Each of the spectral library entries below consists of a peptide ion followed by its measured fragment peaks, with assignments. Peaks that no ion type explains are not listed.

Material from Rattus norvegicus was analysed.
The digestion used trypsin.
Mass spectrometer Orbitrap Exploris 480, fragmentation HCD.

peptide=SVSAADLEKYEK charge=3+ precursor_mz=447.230
129.10 12 y1-H2O
147.11 7 y1
159.11 100 a2
187.11 11 b2
345.14 10 int(SAAD)
439.22 14 y3
498.25 9 y8 2+
498.75 11 y8 2+ isotope
533.78 12 y9 2+
567.31 20 y4
577.29 16 y10 2+
678.35 8 y5-H2O
696.35 22 y5
809.45 23 y6
924.46 37 y7
977.51 7 y8-H2O
995.50 41 y8
Probability: 0.99

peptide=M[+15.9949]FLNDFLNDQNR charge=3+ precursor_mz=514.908
120.08 32 immonium F
175.12 15 y1
267.12 11 a2
295.11 13 b2
408.19 22 b3
417.22 27 y3
532.25 29 y4
573.26 14 b5-CH4SO
629.27 30 y5-NH3
637.26 37 b5
646.29 100 y5
742.34 12 y6-NH3
759.38 26 y6
888.43 16 y7-H2O
906.44 11 y7
Probability: 0.99